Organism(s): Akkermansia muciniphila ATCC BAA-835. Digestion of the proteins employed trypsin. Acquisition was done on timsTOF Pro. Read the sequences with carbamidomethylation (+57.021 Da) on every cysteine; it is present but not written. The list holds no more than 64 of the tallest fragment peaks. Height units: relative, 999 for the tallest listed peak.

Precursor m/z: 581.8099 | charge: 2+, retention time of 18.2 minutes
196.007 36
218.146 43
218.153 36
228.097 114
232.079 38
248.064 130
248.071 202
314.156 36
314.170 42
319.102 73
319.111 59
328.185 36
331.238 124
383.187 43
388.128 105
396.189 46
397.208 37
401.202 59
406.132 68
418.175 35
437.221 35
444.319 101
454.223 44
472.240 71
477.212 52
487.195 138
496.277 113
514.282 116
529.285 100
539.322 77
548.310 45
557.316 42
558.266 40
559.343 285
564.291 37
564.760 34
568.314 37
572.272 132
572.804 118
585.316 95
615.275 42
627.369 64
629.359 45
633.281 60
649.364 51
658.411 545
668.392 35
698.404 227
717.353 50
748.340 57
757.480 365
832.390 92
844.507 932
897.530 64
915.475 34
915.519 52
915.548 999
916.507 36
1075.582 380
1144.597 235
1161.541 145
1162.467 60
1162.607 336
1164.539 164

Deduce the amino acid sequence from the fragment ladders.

The neutral mass calculated from the precursor m/z 581.8099 and charge 2+ is 1161.605 Da.

y series, reading in from the C-terminus, initial value water plus a proton (19.018):
y2 218.153: +199.135 = maybe A + K; order not shown
y3 331.238: +113.085 = L/I
y4 444.319: +113.081 = L/I
y5 559.343: +115.024 = D
y6 658.411: +99.068 = V
y7 757.480: +99.069 = V
y8 844.507: +87.027 = S
y9 915.548: +71.041 = A
y10 1075.582: +160.034 = C(+57.02)
Intact peptide (MH+) less the final y ion: 87.03 = S

Series: b; read from: N-terminus; start: a proton (1.007):
b2 248.071: +247.064 = maybe C(+57.02) + S; order not shown
b3 319.111: +71.040 = A
b4 406.132: +87.021 = S
b? 832.390: +426.258 = a stretch of undetermined residues
MH+ less water exceeds the last b ion by 312.21, corresponding to tentatively R + R

Putting the steps together: SCASVVDLL<199.135>. This is not a full sequence. L is written for L/I.

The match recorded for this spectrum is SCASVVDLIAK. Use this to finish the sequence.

The gap of 199.135 is AK, calculated 199.132.
Its calculated mass is 1161.606 Da, and the precursor gives 1161.605.

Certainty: near certain
Peaks accounted for: 218.153: y2 | 331.238: y3 | 444.319: y4 | 559.343: y5 | 658.411: y6 | 757.480: y7 | 844.507: y8 | 915.548: y9 | 1075.582: y10 | 248.071: b2 | 319.111: b3 | 406.132: b4 | 832.390: b8 | 897.530: y9-H2O | 529.285: y10-H2O++ | 388.128: b4-H2O | 487.195: b5-H2O | 572.804: precursor-H2O++ | 1162.607: precursor | 314.170: internal VVD | 328.185: internal VDL | 401.202: internal SVVD | 418.175: internal CASV